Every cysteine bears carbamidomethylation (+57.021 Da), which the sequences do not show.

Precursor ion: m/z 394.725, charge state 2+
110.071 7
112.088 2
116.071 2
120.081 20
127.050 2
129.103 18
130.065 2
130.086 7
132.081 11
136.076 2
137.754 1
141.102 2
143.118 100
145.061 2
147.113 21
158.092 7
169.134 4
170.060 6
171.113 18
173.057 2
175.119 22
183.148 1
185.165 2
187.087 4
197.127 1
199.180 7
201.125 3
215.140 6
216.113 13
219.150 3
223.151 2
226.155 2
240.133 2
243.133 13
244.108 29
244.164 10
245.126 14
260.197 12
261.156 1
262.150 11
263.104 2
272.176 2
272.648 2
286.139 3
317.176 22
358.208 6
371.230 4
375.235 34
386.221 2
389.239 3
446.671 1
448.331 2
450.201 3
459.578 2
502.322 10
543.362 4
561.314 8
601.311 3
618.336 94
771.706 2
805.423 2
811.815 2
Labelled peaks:
immonium R-NH3 112.088
a2 143.118
y1-NH3 158.092
b2 171.113
y1 175.119
IS internal 201.125
GW-CO internal 216.113
GW internal 244.108
y2-NH3 245.126
y2 262.150
y4-NH3++ 272.648
y3-NH3 358.208
y3 375.235
y4 561.314
y5-NH3 601.311
y5 618.336
Candidate: GLGWISR - 99%
PTMs: none
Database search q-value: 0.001
Protein match: Mannosyltransferase (TPE_2273, S5ZQ25)

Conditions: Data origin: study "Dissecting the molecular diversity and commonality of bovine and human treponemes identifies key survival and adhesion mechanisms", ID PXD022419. The protease here was trypsin. Measurements were performed with Q Exactive as the instrument.